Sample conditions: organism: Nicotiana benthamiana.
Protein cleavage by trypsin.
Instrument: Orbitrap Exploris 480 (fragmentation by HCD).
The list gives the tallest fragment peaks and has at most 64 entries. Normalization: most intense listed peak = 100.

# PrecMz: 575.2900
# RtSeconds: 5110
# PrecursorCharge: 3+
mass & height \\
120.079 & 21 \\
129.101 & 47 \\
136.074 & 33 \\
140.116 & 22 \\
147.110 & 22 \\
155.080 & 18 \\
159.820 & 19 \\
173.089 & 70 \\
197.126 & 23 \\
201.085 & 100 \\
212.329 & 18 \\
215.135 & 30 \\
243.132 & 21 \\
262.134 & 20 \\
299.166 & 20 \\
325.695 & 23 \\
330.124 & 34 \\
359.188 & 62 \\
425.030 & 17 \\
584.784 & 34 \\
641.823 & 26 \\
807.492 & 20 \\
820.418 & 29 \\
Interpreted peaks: y1 at 147.110, y2 at 262.134, y3 at 359.188, y7 at 820.418, y10(2+) at 584.784, b2 at 201.085, b3 at 330.124, y1-H2O at 129.101, a2 at 173.089, int EI-CO at 215.135, int EI at 243.132, int LGQ at 299.166, immonium F at 120.079, immonium Y at 136.074
Matches:
#1 AEEILGQYADKFPDK | highly likely
Precursor mass error: +1.0 ppm
Matched intensity: 74%
Bond coverage: 7 of 14
Stretches of unproven order: A1-E2, G6-Y8, A9-F12